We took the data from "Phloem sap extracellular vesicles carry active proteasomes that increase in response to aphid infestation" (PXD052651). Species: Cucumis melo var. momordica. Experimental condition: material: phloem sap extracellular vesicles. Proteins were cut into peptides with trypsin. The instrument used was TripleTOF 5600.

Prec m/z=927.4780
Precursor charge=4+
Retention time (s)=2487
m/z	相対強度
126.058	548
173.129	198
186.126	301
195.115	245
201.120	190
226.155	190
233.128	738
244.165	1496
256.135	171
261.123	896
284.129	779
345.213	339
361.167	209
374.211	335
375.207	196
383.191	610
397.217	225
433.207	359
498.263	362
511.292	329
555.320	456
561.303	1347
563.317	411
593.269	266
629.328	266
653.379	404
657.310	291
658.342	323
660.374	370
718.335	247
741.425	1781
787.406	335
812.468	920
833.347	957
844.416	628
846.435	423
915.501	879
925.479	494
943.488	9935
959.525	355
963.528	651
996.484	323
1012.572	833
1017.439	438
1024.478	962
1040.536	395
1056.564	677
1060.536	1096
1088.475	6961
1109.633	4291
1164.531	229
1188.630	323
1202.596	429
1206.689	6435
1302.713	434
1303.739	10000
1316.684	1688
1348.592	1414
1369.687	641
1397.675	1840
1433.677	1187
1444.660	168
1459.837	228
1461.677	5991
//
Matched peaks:
244.165 y2
345.213 y3
741.425 y6
812.468 y7
1012.572 y9
1109.633 y10
555.320 y10^2
1206.689 y11
1303.739 y12
1459.837 y14
718.335 b6
833.347 b7
1017.439 b9
1088.475 b10
593.269 b11^2
1348.592 b12
1461.677 b13
226.155 y2-18
1024.478 b10-64
1397.675 b13-64
1444.660 b13-17
186.126 a2
1433.677 a13
195.115 internal PP
233.128 internal PY-28
261.123 internal PY
383.191 internal PGEV
433.207 internal FEGV
563.317 internal PPPSLA
629.328 internal PSAPYL
Putative peptide: NVM[+15.9949]SNRDPSAPYLPGEVKFEGVPPPSLAPWLTPK
How sure: 90%
Lower-ranked matches: n/a
Monoisotopic mass: 3705.8865 Da; Error: -1.0 ppm; Explained intensity: 66%; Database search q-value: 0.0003; Measured neutral mass: 3705.883 Da; Order taken from the database: N1-R6, P8-S9, P14-E20, G21-V22, S26-L27, P29-L31, P33-K34